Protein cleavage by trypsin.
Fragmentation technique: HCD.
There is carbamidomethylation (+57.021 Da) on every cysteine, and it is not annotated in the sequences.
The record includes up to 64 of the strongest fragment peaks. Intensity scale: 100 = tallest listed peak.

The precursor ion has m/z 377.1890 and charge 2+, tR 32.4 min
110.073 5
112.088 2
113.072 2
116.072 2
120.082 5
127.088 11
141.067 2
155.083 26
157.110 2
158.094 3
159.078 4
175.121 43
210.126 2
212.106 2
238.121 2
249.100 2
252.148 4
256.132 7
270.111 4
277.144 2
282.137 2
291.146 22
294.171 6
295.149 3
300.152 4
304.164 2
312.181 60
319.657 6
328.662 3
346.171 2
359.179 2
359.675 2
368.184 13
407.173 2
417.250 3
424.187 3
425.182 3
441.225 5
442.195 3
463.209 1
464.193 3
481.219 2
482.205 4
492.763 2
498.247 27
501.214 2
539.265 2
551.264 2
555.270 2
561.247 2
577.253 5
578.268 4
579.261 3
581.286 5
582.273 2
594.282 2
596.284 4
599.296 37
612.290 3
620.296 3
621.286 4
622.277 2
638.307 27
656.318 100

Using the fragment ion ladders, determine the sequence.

The 2+ precursor ion, m/z 377.1890, has neutral mass 752.363 Da.

Stepping through the y ions from the C-terminus, beginning from water plus a proton (19.018):
y1 175.121: +156.103 = R
y2 312.181: +137.060 = H
y3 441.225: +129.044 = E
y4 498.247: +57.022 = G
y5 599.296: +101.049 = T
y6 656.318: +57.022 = G
Gap between the last y ion and the whole peptide (MH+): 97.05 = P

b ladder (N-terminus first), start = proton (1.007):
b2 155.083: +154.076 = possibly G + P (order not shown)
b3 256.132: +101.049 = T
b(n) 442.195: +186.063 = possibly W, or A + D, or E + G (order not shown)
b(n) 579.261: +137.066 = H
Gap between the last b ion and the whole peptide (MH+, less water): 156.10 = R

The peptide comes out as PGTGEHR, calculated mass 752.357 Da.

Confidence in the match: confident
Ions assigned:
imm. H: 110.073
imm. R-NH3: 112.088
a2: 127.088
int GT-H2O: 141.067
b2: 155.083
y1-H2O: 157.110
y1-NH3: 158.094
int GT: 159.078
y1: 175.121
b3-H2O: 238.121
b3: 256.132
y5-H2O²⁺: 291.146
y2-H2O: 294.171
y5²⁺: 300.152
y2: 312.181
y6-H2O²⁺: 319.657
y6²⁺: 328.662
p-H2O²⁺: 368.184
b5-H2O: 424.187
int TGEH: 425.182
y3: 441.225
b5: 442.195
y4-NH3: 481.219
y4: 498.247
a6: 551.264
b6-H2O: 561.247
b6: 579.261
y5-H2O: 581.286
y5-NH3: 582.273
y5: 599.296
y6-H2O: 638.307
y6: 656.318